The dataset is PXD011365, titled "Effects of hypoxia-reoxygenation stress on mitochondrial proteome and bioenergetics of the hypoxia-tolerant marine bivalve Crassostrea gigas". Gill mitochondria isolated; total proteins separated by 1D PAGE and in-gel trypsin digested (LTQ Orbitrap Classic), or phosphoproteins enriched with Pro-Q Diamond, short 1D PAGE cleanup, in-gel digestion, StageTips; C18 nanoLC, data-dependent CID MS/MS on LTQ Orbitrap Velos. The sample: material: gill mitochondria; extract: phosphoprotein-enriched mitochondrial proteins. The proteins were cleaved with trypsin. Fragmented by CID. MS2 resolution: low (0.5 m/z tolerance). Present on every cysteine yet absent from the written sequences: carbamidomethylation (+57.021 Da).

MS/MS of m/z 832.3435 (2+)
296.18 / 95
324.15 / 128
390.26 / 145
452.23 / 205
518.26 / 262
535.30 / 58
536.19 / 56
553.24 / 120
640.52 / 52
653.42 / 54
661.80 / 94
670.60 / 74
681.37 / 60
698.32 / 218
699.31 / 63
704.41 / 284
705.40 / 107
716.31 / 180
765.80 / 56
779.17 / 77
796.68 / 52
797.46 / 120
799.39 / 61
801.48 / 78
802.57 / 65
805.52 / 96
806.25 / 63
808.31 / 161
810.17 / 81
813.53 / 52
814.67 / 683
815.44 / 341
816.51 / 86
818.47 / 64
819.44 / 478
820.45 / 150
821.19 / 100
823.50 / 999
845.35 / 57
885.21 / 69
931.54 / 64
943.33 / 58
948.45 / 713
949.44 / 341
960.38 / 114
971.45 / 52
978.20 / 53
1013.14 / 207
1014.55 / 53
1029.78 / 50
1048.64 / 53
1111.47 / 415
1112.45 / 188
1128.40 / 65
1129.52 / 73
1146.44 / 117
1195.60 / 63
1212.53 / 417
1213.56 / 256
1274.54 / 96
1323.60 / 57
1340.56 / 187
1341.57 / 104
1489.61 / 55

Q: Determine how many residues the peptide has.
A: 12 residues long.

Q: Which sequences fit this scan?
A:
1. CYQTYEDWQNTR	0.99

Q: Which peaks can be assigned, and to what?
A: 390.26 is y3, 518.26 is y4, 704.41 is y5, 819.44 is y6, 948.45 is y7, 1111.47 is y8, 1212.53 is y9, 1340.56 is y10, 324.15 is b2, 452.23 is b3, 553.24 is b4, 716.31 is b5, 845.35 is b6, 960.38 is b7, 1146.44 is b8, 1274.54 is b9, 1489.61 is b11, 801.48 is y6-H2O, 931.54 is y7-NH3, 1195.60 is y9-NH3, 1323.60 is y10-NH3, 661.80 is y10-H2O 2+, 535.30 is b4-H2O, 698.32 is b5-H2O, 943.33 is b7-NH3, 1128.40 is b8-H2O, 1129.52 is b8-NH3, 296.18 is a2, 823.50 is parent-H2O 2+, 705.40 is y5 isotope, 820.45 is y6 isotope, 949.44 is y7 isotope, 1112.45 is y8 isotope, 1213.56 is y9 isotope, 1341.57 is y10 isotope

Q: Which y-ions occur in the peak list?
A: y3, y4, y5, y6, y7, y8, y9 and y10.

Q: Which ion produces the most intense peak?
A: The ion parent-H2O 2+ accounts for m/z 823.50: the whole peptide after loss of water.